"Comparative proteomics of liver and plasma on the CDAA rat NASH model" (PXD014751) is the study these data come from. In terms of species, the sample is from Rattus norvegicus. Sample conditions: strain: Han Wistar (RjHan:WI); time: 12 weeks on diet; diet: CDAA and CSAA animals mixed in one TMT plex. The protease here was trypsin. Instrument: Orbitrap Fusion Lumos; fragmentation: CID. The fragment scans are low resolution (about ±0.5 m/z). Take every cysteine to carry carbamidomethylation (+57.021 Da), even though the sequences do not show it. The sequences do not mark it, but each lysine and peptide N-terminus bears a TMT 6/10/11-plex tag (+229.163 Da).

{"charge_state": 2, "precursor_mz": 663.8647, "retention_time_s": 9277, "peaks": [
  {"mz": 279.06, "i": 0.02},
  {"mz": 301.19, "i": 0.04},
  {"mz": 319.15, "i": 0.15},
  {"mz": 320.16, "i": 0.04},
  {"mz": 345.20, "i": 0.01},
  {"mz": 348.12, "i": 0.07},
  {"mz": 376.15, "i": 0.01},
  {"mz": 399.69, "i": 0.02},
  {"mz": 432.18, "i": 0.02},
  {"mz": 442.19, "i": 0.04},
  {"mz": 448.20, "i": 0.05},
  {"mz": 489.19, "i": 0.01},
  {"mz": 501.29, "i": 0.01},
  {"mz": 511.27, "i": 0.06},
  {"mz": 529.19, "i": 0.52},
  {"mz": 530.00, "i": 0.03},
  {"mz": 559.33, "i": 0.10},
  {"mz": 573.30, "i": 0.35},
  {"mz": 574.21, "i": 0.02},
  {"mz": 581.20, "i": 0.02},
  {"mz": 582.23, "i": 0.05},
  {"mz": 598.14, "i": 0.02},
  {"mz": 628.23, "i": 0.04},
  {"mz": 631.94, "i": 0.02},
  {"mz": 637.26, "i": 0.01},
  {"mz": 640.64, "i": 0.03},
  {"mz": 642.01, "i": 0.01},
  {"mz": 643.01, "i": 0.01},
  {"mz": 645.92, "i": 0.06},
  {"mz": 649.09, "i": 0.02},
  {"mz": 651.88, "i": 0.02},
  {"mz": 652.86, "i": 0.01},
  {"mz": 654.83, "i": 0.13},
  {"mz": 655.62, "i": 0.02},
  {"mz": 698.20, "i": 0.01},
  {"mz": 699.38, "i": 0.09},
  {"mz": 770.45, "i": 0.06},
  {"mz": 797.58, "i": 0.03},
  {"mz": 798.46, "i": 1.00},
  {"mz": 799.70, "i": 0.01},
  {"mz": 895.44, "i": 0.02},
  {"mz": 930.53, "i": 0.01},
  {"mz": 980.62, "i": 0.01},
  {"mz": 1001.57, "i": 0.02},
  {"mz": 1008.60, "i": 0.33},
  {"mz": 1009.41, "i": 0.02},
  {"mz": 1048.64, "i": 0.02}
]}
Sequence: DSGPLVPLHY
Confidence in the match: firm
Modifications: only the fixed ones
Theoretical neutral mass: 1325.7182 Da
Matched intensity: 78%
Bond coverage: 5 of 9
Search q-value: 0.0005
Neutral mass: 1325.715 Da
Cleavage: one end was not made by the enzyme
Stretches of unproven order: D1-S2, G3-L5, P7-L8
Ion assignments: 301.19: y2-H2O, 319.15: y2, 448.20: y8++, 511.27: y4-H2O, 529.19: y4, 530.00: y4 isotope, 573.30: b9++, 628.23: y5, 654.83: p-H2O++, 699.38: b5, 770.45: a6, 798.46: b6, 1008.60: b8, 1009.41: b8 isotope